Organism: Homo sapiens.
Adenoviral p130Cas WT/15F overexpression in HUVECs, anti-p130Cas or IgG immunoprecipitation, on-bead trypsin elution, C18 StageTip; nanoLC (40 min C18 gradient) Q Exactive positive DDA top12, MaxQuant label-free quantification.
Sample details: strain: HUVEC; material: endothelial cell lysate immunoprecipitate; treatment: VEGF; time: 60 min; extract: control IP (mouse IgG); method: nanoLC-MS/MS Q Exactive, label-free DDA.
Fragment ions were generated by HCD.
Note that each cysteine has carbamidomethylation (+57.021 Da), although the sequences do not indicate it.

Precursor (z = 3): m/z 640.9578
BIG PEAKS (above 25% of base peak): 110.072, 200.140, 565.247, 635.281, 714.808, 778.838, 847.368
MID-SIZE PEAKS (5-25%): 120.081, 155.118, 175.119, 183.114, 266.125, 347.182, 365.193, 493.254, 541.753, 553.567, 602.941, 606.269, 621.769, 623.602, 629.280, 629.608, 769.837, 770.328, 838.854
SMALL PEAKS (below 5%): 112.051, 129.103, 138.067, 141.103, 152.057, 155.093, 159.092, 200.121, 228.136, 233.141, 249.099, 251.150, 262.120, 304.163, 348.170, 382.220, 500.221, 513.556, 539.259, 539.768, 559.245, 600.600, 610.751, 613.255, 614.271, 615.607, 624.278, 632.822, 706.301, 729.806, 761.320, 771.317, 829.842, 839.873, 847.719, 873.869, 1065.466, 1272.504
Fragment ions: 175.119 y1 +R, 304.163 y2 +E, 541.753 y9++, 621.769 y10++ +C, 714.808 y11++ +W, 778.838 y12++ +Q, 847.368 y13++ +H, 565.247 y13+++, 602.941 y14+++ +I, 228.136 b2 +NI, 365.193 b3 +H, 493.254 b4 +Q, 873.869 b14++, 1065.466 y9-NH3, 613.255 y10-NH3++, 706.301 y11-NH3++, 769.837 y12-H2O++, 770.328 y12-NH3++, 838.854 y13-NH3++, 347.182 b3-H2O, 348.170 b3-NH3, 200.140 a2, 635.281 precursor-NH3+++, 251.150 int IH, 266.125 int HQ, 110.072 imm H, 159.092 imm W
Putative peptide: NIHQWCGSNSNRYER
Match probability: 0.99
Formula: C79H117N29O26S
Protein match: Gelsolin (GSN, P06396)
Position in protein: 223-237
Protein's organism: Homo sapiens
Order not fixed by the main ion series: G7-Y13